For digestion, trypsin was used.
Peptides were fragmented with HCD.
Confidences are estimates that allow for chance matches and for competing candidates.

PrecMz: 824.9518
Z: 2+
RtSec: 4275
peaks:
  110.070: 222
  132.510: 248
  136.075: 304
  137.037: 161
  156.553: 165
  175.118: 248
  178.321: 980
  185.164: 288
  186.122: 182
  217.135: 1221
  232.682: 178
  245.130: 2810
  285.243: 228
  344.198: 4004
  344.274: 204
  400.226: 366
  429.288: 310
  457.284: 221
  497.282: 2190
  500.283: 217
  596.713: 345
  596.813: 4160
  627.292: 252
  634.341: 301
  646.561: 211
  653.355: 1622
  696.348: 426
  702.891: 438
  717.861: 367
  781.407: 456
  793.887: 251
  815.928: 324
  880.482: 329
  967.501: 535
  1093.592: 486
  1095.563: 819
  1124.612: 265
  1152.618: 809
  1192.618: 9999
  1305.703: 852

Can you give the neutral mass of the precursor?
That works out to 1647.889 Da: (m/z − 1.00728) × 2.

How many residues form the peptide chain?
15 residues.

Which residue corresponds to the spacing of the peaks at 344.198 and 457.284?
A gap of 113.086 fits leucine or isoleucine (L/I), residue mass 113.084.

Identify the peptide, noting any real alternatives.
- MLVLPGASVFHPPQR 99%

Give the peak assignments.
immonium H at 110.070 | y1 at 175.118 | a2 at 217.135 | b2 at 245.130 | b3 at 344.198 | y3 at 400.226 | a4 at 429.288 | b4 at 457.284 | y4 at 497.282 | y11++ at 596.813 | y5 at 634.341 | y12++ at 653.355 | y13++ at 702.891 | y6 at 781.407 | y7 at 880.482 | y8 at 967.501 | y10 at 1095.563 | b11 at 1152.618 | y11 at 1192.618 | y12 at 1305.703

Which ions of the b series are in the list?
b2, b3, b4 and b11.

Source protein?
Phosphoribosylformylglycinamidine synthase (RHTO0S_05e01354g, A0A061ARW5, Rhodotorula toruloides), residues 1 to 15; it is shared, with other genes numbering 2.